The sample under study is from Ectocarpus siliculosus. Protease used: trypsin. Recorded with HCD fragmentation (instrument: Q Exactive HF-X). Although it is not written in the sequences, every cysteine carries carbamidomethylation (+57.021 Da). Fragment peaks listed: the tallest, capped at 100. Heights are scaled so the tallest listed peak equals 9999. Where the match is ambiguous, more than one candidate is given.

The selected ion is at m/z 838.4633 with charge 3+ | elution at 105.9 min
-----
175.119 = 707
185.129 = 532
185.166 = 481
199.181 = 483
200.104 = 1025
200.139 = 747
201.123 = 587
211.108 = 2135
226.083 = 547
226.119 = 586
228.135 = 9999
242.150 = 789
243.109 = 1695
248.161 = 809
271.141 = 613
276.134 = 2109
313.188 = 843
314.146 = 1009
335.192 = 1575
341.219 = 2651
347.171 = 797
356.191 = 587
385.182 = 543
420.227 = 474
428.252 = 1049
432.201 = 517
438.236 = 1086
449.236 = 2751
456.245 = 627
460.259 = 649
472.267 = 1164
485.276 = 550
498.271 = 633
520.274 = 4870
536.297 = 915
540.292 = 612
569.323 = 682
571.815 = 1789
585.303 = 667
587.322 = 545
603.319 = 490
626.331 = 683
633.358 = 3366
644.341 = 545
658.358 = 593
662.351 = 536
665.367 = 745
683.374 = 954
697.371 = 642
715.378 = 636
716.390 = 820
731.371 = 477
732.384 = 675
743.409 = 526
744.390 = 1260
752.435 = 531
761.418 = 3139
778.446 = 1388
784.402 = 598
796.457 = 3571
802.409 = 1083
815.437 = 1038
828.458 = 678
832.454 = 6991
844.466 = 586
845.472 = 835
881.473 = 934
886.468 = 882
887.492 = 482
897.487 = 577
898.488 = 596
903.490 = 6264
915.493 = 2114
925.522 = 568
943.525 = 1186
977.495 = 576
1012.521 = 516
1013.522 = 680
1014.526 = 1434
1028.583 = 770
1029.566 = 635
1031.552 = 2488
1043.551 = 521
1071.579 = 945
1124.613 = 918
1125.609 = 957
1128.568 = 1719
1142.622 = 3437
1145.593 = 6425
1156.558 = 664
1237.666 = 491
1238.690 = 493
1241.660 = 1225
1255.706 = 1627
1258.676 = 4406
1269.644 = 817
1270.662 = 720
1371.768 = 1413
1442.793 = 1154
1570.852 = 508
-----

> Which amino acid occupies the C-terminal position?
Lysine, K.

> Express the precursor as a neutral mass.
The calculation (m/z − 1.00728) × 3 returns 2512.368 Da.

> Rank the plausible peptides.
VQLSGPTLFQAIINQAAQIANSTK
Match probability: 0.99

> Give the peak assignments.
  248.161 y2
  335.192 y3
  449.236 y4
  520.274 y5
  633.358 y6
  761.418 y7
  832.454 y8
  903.490 y9
  1031.552 y10
  1145.593 y11
  1258.676 y12
  1371.768 y13
  1442.793 y14
  1570.852 y15
  228.135 b2
  341.219 b3
  428.252 b4
  485.276 b5
  683.374 b7
  796.457 b8
  943.525 b9
  1071.579 b10
  1142.622 b11
  1255.706 b12
  743.409 y7-H2O
  744.390 y7-NH3
  886.468 y9-NH3
  1014.526 y10-NH3
  1128.568 y11-NH3
  1241.660 y12-NH3
  211.108 b2-NH3
  665.367 b7-H2O
  778.446 b8-H2O
  925.522 b9-H2O
  1124.613 b11-H2O
  1238.690 b12-NH3
  200.139 a2
  185.129 internal AI
  200.104 internal QA
  201.123 internal LS
  242.150 internal QL
  243.109 internal NQ
  271.141 internal QAA
  276.134 internal FQ
  313.188 internal QAI
  314.146 internal NQA
  347.171 internal FQA
  356.191 internal INQ
  385.182 internal NQAA
  460.259 internal LFQA
  587.322 internal PTLFQ
  658.358 internal PTLFQA
  1125.609 b11-H2O M+1

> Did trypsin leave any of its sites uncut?
It has none.

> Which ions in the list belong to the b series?
b2, b3, b4, b5, b7, b8, b9, b10, b11 and b12.

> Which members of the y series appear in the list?
y2, y3, y4, y5, y6, y7, y8, y9, y10, y11, y12, y13, y14 and y15.